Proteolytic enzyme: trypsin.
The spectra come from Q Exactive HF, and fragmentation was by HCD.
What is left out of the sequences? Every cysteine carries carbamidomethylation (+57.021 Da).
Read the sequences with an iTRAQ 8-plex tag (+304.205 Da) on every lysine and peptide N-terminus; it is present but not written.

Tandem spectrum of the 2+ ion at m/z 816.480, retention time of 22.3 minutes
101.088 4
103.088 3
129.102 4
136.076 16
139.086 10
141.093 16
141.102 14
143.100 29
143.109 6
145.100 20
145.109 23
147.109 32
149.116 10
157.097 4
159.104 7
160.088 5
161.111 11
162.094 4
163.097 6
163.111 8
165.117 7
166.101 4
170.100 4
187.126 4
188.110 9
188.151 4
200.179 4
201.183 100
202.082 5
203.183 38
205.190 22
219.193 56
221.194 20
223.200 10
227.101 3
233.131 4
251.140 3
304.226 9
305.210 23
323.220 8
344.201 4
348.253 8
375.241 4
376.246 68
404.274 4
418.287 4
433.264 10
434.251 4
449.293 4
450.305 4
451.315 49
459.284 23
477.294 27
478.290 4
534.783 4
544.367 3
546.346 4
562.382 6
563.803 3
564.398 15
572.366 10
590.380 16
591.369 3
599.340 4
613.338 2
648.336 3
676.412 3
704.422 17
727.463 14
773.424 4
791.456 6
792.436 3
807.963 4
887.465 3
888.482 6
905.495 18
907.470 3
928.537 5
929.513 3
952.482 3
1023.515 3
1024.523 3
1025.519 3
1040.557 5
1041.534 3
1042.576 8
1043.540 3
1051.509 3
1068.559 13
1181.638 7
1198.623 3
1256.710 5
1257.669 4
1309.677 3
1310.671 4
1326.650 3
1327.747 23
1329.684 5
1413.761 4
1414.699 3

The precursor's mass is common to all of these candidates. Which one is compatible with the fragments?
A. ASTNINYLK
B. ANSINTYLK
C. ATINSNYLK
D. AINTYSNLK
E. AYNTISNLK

C, sequence ATINSNYLK. Matched b and y ions stand at 9 for A, 8 for B, 14 for C, 8 for D and 6 for E.

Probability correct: 99%
Annotated peaks:
  136.076 imm Y
  305.210 cleaved tag
  348.253 a1
  376.246 b1
  451.315 y1
  459.284 b2-H2O
  477.294 b2
  562.382 a3
  564.398 y2
  572.366 b3-H2O
  590.380 b3
  704.422 b4
  727.463 y3
  791.456 b5
  807.963 p-NH3++
  905.495 b6
  928.537 y5
  1040.557 a7
  1042.576 y6
  1068.559 b7
  1181.638 b8
  1256.710 y8